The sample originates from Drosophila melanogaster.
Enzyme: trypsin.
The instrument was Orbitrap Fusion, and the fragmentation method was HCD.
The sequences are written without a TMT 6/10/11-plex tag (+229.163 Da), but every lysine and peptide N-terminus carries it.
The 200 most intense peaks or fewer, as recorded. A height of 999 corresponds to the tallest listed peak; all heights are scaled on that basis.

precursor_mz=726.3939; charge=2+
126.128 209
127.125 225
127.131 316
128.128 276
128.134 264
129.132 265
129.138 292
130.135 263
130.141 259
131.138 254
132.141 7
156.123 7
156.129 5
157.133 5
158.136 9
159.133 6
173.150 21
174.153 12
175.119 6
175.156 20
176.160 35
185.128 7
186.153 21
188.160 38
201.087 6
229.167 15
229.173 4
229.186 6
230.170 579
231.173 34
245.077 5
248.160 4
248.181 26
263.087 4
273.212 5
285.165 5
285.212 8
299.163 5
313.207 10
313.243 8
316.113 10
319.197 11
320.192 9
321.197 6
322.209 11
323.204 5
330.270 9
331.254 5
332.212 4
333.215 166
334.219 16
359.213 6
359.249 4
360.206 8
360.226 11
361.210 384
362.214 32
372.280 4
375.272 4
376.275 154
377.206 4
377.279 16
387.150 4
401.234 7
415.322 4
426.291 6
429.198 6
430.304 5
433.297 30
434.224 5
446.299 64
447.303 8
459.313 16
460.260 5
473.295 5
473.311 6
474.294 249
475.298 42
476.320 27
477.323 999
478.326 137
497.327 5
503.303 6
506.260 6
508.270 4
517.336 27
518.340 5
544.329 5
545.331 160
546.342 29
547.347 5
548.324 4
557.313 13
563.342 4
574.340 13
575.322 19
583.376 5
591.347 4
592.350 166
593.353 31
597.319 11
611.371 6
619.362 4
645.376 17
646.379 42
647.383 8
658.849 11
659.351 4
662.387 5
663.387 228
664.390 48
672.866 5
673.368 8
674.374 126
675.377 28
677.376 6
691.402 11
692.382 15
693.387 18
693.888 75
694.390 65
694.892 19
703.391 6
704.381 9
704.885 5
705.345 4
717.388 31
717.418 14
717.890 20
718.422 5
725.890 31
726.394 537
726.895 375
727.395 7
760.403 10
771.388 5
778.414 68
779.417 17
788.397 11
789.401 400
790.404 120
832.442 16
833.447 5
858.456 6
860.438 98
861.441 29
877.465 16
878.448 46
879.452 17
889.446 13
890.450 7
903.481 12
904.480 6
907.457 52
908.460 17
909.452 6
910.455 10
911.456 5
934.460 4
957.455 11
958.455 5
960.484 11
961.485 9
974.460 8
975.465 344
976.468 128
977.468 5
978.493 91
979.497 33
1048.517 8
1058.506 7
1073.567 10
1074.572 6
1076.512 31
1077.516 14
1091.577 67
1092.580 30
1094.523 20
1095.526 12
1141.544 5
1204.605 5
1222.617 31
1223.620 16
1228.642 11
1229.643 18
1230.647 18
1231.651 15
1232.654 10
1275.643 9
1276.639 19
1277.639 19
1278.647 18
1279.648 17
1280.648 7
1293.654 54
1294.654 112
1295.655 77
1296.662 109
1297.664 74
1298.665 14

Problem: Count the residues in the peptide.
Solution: 9 residues in total.

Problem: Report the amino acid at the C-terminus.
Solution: K (lysine).

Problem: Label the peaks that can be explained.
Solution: reporter 126.128, reporter 127.125, reporter 127.131, reporter 128.128, reporter 128.134, reporter 129.132, reporter 129.138, reporter 130.135, reporter 130.141, reporter 131.138, reporter+i 132.141, LA-CO internal 157.133, LA internal 185.128, AE internal 201.087, tag ion 230.170, tag ion+i 231.173, ED internal 245.077, AED internal 316.113, a1 333.215, a1+i 334.219, y1-NH3 359.249, b1 361.210, b1+i 362.214, y1 376.275, y1+i 377.279, AEDA internal 387.150, LAED internal 429.198, a2 446.299, a2+i 447.303, y2-H2O 459.313, b2 474.294, b2+i 475.298, y2 477.323, y2+i 478.326, a3 517.336, a3+i 518.340, b3 545.331, y3-H2O 574.340, y3-NH3 575.322, y3 592.350, y3+i 593.353, y4-H2O 645.376, a4 646.379, a4+i 647.383, y4 663.387, y4+i 664.390, b4 674.374, b4+i 675.377, parent-H2O^2 717.388, parent-H2O^2+i 717.890, parent^2 726.394, parent^2+i 726.895, parent^2+2i 727.395, y5-H2O 760.403, b5-H2O 771.388, y5 778.414, y5+i 779.417, b5 789.401, b5+i 790.404, a6 832.442, a6+i 833.447, b6 860.438, b6+i 861.441, y6-H2O 889.446, y6-H2O+i 890.450, y6 907.457, y6+i 908.460, b7-H2O 957.455, b7-H2O+i 958.455, y7-H2O 960.484, y7-H2O+i 961.485, b7 975.465, b7+i 976.468, b7+2i 977.468, y7 978.493, y7+i 979.497, a8 1048.517, b8-H2O 1058.506, y8-H2O 1073.567, y8-H2O+i 1074.572, b8 1076.512, b8+i 1077.516, y8 1091.577, y8+i 1092.580

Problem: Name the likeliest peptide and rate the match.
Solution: MLAEDADTK
Posterior probability: 0.99

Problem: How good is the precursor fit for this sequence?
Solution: The computed m/z is 726.3944; the error is therefore -0.7 ppm.